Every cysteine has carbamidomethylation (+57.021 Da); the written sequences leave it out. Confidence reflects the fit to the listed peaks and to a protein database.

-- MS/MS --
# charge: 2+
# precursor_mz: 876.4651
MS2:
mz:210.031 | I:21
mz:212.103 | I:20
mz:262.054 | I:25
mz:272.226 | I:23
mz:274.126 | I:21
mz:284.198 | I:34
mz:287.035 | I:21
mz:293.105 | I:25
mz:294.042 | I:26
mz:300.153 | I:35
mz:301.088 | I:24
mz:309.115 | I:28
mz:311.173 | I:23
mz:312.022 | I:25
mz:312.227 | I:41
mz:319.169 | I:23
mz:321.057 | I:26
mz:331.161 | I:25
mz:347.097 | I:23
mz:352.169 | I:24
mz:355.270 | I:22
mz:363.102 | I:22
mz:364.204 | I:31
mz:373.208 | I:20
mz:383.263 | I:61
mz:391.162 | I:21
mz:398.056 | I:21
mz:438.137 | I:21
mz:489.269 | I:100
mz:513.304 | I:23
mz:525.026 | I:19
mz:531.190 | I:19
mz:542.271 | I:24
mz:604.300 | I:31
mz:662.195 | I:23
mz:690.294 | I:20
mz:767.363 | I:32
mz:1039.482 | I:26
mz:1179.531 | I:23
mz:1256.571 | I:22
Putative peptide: VIVALVENFYDPSTGK [90%]
Calculated monoisotopic mass: 1750.9142 Da; Explained intensity: 33%; Backbone bonds with an ion: 6 of 15; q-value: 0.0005; Source protein: Serine--tRNA ligase, mitochondrial (DIA4, P38705); Measured neutral mass: 1750.916 Da
Fragment ions:
int. IVA	284.198
b3	312.227
a4	355.270
b4	383.263
int. ENF	391.162
y5	489.269
y6	604.300
y7	767.363
y11	1256.571

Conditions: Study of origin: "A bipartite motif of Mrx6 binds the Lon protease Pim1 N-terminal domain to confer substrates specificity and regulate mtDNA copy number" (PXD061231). The biological material was derived from Saccharomyces cerevisiae. Sample details: material: mitochondria. The protease here was trypsin. Tandem mass spectra were obtained on impact II. Charge deconvolution was applied to those fragments whose charge was readable.